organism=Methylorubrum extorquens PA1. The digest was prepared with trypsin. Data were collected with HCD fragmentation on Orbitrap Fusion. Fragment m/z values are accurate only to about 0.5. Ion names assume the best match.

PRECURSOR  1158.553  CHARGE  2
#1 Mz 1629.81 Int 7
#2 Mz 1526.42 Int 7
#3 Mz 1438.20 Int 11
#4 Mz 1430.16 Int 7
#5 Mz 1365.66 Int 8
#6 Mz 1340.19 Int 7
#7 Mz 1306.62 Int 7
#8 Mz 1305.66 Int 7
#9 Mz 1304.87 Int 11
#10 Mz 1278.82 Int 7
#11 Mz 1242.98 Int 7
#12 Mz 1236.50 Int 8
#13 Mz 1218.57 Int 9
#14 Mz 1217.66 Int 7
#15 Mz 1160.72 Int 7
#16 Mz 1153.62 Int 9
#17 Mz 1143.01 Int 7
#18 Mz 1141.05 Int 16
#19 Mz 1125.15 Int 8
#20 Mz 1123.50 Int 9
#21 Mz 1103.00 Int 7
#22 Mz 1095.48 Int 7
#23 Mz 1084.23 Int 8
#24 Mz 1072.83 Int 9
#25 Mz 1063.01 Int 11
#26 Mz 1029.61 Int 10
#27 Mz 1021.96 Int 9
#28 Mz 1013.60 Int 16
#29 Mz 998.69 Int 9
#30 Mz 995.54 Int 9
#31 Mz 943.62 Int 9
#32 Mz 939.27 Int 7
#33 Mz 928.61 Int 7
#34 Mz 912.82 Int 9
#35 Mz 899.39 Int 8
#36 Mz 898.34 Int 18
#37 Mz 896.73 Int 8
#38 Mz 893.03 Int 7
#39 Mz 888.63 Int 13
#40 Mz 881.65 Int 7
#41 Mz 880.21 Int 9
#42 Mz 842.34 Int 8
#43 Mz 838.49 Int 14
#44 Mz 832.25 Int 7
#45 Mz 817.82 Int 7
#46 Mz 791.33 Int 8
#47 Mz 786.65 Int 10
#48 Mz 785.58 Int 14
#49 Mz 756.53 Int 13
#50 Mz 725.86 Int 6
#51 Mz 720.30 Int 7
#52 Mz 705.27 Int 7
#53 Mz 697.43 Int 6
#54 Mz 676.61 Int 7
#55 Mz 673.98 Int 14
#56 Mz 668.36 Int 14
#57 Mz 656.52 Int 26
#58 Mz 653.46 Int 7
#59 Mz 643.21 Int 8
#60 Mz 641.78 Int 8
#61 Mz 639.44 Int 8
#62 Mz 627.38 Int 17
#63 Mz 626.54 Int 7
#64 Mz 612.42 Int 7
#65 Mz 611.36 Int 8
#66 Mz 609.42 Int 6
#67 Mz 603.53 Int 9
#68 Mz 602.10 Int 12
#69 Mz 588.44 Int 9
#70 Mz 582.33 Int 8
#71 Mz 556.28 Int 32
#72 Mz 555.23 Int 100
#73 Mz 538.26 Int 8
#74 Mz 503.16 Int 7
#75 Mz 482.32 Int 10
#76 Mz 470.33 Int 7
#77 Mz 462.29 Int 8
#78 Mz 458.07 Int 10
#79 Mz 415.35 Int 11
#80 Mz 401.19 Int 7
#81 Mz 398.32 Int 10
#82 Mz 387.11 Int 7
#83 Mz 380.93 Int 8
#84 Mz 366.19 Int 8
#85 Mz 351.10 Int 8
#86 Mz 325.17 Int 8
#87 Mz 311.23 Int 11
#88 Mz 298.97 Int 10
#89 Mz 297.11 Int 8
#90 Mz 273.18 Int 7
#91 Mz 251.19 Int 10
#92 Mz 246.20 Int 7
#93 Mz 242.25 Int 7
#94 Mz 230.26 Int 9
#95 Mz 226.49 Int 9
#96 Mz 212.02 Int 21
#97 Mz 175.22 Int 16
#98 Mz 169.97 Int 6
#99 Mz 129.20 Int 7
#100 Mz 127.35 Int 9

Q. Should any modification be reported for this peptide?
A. Negative.

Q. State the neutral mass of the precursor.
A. The expression (m/z − 1.00728) × 2 evaluates to 2315.091 Da.

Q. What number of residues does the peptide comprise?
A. Length: 23 residues.

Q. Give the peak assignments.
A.
175.22	y1
555.23	y5
656.52	y6
785.58	y7
898.34	y8
1013.60	y9
1160.72	y10
1217.66	y11
609.42	y11^2
1304.87	y12
415.35	b4
273.18	y2-NH3
639.44	y6-NH3
995.54	y9-H2O
582.33	b7-H2O
556.28	y5+i

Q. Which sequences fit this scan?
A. {"GLDEAGGIGELSGFDIETPPADR": 0.99}

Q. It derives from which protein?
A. Metallophosphoesterase (KEC54_16550, A0AAX3WBZ2), residues 281 to 303; number of other genes with the same peptide: 2.

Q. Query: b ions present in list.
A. b4.

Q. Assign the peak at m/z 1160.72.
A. m/z 1160.72 represents y10, namely the last 10 residues (FDIETPPADR), charge 1+.